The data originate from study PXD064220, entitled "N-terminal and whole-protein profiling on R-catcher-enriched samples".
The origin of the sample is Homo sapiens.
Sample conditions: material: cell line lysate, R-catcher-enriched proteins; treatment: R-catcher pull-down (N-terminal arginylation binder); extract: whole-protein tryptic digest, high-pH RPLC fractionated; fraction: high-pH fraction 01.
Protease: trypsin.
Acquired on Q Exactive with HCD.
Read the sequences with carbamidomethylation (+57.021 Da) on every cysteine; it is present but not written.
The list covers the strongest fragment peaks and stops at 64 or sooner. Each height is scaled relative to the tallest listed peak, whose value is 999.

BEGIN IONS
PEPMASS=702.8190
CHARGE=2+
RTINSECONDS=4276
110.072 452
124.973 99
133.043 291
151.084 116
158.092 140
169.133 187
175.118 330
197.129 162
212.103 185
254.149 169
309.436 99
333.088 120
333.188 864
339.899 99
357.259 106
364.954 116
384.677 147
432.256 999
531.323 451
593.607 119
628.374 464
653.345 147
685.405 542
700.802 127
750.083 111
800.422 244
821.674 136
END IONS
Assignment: ICDGCNGPVVGTR
Probability: 0.99
Molecular formula: C55H93N19O20S2; Bond coverage: 6 of 12; Protein match: Sequestosome-1 (SQSTM1, Q13501); Residues: 127-139; Cleavage: one end was not made by the enzyme; Stretches of unproven order: I1-N6, G11-T12
Ion assignments: y1 = 175.12, y3 = 333.19, y4 = 432.26, y5 = 531.32, y6 = 628.37, y7 = 685.41, y1-NH3 = 158.09, int(PV-CO) = 169.13, int(PV) = 197.13, int(GPV) = 254.15, int(CDG) = 333.09, immonium C(cam) = 133.04